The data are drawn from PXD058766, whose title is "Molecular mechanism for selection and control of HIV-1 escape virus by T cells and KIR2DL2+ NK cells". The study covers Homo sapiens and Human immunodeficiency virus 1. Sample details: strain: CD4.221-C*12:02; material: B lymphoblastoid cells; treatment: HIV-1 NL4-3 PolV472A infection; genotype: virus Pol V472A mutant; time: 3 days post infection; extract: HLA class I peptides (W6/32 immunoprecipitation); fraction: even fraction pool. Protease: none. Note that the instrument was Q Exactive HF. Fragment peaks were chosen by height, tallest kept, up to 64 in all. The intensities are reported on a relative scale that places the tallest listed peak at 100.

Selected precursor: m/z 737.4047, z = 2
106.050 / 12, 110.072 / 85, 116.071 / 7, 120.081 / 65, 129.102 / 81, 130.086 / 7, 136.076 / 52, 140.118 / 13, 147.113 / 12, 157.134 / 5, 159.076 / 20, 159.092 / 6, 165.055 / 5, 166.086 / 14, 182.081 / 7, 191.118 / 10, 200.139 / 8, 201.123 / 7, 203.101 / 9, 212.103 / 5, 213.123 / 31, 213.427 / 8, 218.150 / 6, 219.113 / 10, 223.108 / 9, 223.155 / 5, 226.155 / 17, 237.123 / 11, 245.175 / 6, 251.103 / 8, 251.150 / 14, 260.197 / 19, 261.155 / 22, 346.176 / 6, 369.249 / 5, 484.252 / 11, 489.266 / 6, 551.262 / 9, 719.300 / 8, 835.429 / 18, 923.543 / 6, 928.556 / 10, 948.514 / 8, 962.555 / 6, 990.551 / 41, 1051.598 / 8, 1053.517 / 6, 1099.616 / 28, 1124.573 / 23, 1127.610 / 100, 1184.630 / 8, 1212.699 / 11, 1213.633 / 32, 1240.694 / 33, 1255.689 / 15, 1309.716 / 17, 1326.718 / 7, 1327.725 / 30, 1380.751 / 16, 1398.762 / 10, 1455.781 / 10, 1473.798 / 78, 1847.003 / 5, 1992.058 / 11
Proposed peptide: AFGFQGRLLHLSAG
Est. probability: 99%
Modifications: none
Intensity explained: 50%
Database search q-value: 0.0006
Protein: Tumor necrosis factor ligand superfamily member 9 (TNFSF9, P41273)
Neutral mass: 1472.795 Da
Order not shown by the fragments: A1-F2, G3-F4, G6-L9
Fragment ions: b10 = 1127.610 | imm(H) = 110.072 | prec = 1473.798 | imm(F) = 120.081 | b9 = 990.551 | b11 = 1240.694 | b12 = 1327.725 | a10 = 1099.616 | b12-H2O = 1309.716 | b13-H2O = 1380.751 | y12 = 1255.689 | y5 = 484.252 | a11 = 1212.699 | b13 = 1398.762 | b2 = 219.113 | a2 = 191.118 | b5 = 551.262 | y10 = 1051.598 | a9 = 962.555 | y9 = 923.543